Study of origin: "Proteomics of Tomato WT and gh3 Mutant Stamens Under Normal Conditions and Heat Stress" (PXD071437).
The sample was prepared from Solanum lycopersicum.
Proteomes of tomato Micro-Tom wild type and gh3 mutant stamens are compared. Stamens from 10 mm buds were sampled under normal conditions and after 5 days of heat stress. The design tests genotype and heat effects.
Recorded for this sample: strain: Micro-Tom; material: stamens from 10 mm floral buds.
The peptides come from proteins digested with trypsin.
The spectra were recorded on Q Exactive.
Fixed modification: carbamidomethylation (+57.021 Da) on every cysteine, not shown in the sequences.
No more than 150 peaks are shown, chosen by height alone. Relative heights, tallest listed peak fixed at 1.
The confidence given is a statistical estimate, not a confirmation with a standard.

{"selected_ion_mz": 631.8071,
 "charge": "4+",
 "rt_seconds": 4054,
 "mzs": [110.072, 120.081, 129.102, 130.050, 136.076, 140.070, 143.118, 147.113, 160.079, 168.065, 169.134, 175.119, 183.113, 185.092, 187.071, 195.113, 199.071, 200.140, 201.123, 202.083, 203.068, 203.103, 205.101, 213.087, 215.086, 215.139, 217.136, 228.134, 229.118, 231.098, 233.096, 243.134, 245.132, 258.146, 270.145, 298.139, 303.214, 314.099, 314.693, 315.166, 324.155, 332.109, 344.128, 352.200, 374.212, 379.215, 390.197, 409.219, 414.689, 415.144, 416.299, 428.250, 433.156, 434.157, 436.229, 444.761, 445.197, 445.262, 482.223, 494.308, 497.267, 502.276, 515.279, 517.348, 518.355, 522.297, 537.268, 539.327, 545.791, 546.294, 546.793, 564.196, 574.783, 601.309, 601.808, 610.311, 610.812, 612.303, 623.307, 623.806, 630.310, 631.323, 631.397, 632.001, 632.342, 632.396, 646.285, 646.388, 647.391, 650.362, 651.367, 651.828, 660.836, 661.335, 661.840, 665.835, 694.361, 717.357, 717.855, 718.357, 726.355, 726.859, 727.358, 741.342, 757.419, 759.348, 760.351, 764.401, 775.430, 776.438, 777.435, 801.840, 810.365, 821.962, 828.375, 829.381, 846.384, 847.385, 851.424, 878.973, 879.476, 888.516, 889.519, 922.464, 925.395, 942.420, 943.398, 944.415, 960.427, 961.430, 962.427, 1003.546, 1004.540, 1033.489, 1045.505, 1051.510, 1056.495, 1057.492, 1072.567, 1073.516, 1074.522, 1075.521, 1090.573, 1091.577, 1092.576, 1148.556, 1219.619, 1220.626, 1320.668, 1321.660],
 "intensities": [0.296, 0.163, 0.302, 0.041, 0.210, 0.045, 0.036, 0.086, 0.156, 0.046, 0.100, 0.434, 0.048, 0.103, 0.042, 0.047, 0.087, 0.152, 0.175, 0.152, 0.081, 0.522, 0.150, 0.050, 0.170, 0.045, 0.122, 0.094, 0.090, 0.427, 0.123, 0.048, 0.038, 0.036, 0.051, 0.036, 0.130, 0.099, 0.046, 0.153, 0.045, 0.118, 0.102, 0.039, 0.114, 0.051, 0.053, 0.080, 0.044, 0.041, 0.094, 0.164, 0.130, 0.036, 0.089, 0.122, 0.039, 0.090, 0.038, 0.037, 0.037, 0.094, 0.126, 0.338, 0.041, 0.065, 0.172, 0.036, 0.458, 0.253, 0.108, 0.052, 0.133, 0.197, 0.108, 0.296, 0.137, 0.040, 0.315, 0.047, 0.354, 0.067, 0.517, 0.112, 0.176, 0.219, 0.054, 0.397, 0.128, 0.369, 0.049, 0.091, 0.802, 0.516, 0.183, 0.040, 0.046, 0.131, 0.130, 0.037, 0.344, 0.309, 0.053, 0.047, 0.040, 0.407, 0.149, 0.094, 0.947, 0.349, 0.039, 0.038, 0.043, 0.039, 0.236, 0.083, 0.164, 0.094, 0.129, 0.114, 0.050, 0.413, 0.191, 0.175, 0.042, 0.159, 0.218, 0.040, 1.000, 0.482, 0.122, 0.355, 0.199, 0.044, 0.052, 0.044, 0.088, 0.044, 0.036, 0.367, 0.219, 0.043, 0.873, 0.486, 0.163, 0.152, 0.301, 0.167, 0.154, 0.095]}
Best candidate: KGELSDESNLMTESDIEETLKR, 0.99
Molecular formula: C103H174N28O43S; Monoisotopic mass: 2523.2010 Da; Precursor mass error: -0.7 ppm; Bond coverage: 18 of 21; From protein: Phosphoenolpyruvate carboxylase (ppc2, A0A3Q7HGM6); Location: 123-144
What each peak is: 175.12: y1; 303.21: y2; 416.30: y3; 517.35: y4; 646.39: y5; 775.43: y6; 888.52: y7; 444.76: y7++; 1003.55: y8; 502.28: y8++; 1090.57: y9; 545.79: y9++; 1219.62: y10; 610.31: y10++; 1320.67: y11; 660.84: y11++; 726.36: y12++; 315.17: b3; 428.25: b4; 515.28: b5; 258.15: b5++; 759.35: b7; 846.38: b8; 960.43: b9; 1073.52: b10; 200.14: y3-NH3++; 314.69: y5-H2O++; 757.42: y6-H2O; 379.22: y6-H2O++; 1072.57: y9-H2O; 601.31: y10-H2O++; 651.83: y11-H2O++; 717.36: y12-H2O++; 298.14: b3-NH3; 497.27: b5-H2O; 612.30: b6-H2O; 741.34: b7-H2O; 828.38: b8-H2O; 414.69: b8-H2O++; 942.42: b9-H2O; 943.40: b9-NH3; 1056.50: b10-NH3; 183.11: internal LS-H2O; 187.07: internal GE; 201.12: internal LS; 202.08: internal SN; 203.07: internal SD; 203.10: internal TE-CO; 205.10: internal MT-CO; 213.09: internal TE-H2O; 215.09: internal MT-H2O; 217.14: internal LM-CO; 228.13: internal NL; 229.12: internal DI; 231.10: internal TE; 233.10: internal MT; 243.13: internal EL; 245.13: internal LM; 314.10: internal SDE-H2O; 332.11: internal SDE; 433.16: internal TESD; 434.16: internal TESD 13C; 445.26: y7++ 13C; 518.36: y4 13C; 546.29: y9++ 13C; 546.79: y9++ 13C2; 601.81: y10-H2O++ 13C; 610.81: y10++ 13C; 647.39: y5 13C; 661.34: y11++ 13C; 661.84: y11++ 13C2; 717.86: y12-H2O++ 13C; 718.36: y12-H2O++ 13C2; 726.86: y12++ 13C; 727.36: y12++ 13C2; 760.35: b7 13C; 776.44: y6 13C; 777.44: y6 13C2; 829.38: b8-H2O 13C; 847.39: b8 13C; 889.52: y7 13C; 961.43: b9 13C; 962.43: b9 13C2; 1057.49: b10-NH3 13C; 1074.52: b10 13C; 1075.52: b10 13C2; 1091.58: y9 13C; 1092.58: y9 13C2; 1220.63: y10 13C
Apparently also in the isolation window: TLHGLQPPEASNLFNEK/3 at m/z 632.33, with 147.11: y1; 215.14: b2; 352.20: b3; 390.20: y3; 409.22: b4; 537.27: y4; 650.36: b6; 851.42: y7; 922.46: y8; 1051.51: y9; 1148.56: y10